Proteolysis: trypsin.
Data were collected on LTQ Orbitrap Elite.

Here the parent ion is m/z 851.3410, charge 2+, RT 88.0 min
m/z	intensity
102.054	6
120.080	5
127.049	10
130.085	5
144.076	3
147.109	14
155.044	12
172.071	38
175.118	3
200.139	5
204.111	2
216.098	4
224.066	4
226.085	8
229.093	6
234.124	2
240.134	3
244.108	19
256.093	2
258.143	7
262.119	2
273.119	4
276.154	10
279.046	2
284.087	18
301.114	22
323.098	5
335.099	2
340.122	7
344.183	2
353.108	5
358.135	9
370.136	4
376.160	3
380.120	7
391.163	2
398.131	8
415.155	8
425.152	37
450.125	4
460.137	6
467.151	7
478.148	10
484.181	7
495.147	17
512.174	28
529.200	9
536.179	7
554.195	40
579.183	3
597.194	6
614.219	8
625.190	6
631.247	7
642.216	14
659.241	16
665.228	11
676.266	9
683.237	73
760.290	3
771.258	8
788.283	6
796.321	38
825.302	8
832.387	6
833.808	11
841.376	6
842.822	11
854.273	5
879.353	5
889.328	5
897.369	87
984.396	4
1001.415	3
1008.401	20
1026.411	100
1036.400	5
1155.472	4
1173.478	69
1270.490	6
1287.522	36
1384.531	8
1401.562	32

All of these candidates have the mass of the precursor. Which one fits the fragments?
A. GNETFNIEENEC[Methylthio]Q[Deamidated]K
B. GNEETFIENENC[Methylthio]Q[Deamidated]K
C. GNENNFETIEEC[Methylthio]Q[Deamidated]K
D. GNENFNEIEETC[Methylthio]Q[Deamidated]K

GNENNFETIEEC[Methylthio]Q[Deamidated]K, listed as C. How many b and y ions does each candidate match? 6 for A, 5 for B, 15 for C and 10 for D.

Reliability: confident
Explained peaks: E immonium 102.054, F immonium 120.080, y1-NH3 130.085, a2 144.076, b2-NH3 155.044, b2 172.071, int. NN 229.093, int. NF-CO 234.124, y2-H2O 258.143, int. NF 262.119, a3 273.119, y2 276.154, int. EC[Methylthio] 279.046, b3-NH3 284.087, b3 301.114, int. NEN-H2O 340.122, int. ETI 344.183, int. NEN 358.135, int. NNF 376.160, int. NFE 391.163, b4-NH3 398.131, b4 415.155, y3 425.152, b5-NH3 512.174, b5 529.200, y4-H2O 536.179, y4 554.195, b6-NH3 659.241, y5-H2O 665.228, b6 676.266, y5 683.237, b7-NH3 788.283, y6 796.321, p-NH3^2 842.822, y7-H2O 879.353, b8-NH3 889.328, y7 897.369, y8-H2O 1008.401, y8 1026.411, y9-H2O 1155.472, y9 1173.478, y10-NH3 1270.490, y10 1287.522, y11-NH3 1384.531, y11 1401.562